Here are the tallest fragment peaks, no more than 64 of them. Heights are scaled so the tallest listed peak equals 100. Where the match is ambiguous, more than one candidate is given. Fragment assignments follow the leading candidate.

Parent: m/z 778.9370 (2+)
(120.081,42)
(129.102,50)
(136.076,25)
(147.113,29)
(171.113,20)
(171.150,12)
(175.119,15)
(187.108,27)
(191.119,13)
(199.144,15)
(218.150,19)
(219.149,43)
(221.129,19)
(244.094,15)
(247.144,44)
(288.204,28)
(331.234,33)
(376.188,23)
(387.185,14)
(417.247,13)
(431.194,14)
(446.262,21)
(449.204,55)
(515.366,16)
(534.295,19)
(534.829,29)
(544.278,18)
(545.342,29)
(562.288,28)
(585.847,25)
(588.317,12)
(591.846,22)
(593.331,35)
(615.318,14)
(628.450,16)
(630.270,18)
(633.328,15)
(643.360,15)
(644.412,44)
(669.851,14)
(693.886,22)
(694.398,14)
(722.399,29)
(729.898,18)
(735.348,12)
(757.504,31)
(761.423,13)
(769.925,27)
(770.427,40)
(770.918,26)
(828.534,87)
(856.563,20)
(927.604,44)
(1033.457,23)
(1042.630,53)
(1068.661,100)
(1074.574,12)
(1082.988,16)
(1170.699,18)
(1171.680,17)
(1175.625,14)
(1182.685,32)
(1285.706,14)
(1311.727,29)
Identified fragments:
175.119 y1+ +R
288.204 y2+ +L
417.247 y3+ +E
545.342 y4+ +K
644.412 y5+ +V
757.504 y6+ +I
828.534 y7+ +A
927.604 y8+ +V
1042.630 y9+ +D
1170.699 y10+ +Q
585.847 y10++
1285.706 y11+ +D
643.360 y11++
693.886 y12++ +T
722.399 y13++ +G
171.113 b2+ +LG
387.185 b4+ +TD
630.270 b6+ +QD
769.925 precursor-H2O++
770.427 precursor-NH3++
Possible sequences:
#1 LGTDQDVAIVKELR	firm
Elemental formula: C67H117N19O23 | Bond coverage: 13 of 13 | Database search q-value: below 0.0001 | From protein: Dipeptide epimerase (Celly_2500, F0RI36) | Position in protein: 154-167 | Organism: Cellulophaga lytica | Measured neutral mass: 1555.859 Da | Stretches of unproven order: none

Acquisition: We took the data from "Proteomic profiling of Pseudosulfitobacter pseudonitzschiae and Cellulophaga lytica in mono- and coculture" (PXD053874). The study covers Cellulophaga lytica and Pseudosulfitobacter pseudonitzschiae. Sample conditions: material: cells from agar colonies; medium: RMAR agar (1.2% agar). The peptides result from digestion with trypsin. Instrument and fragmentation method: Orbitrap Exploris 480, HCD.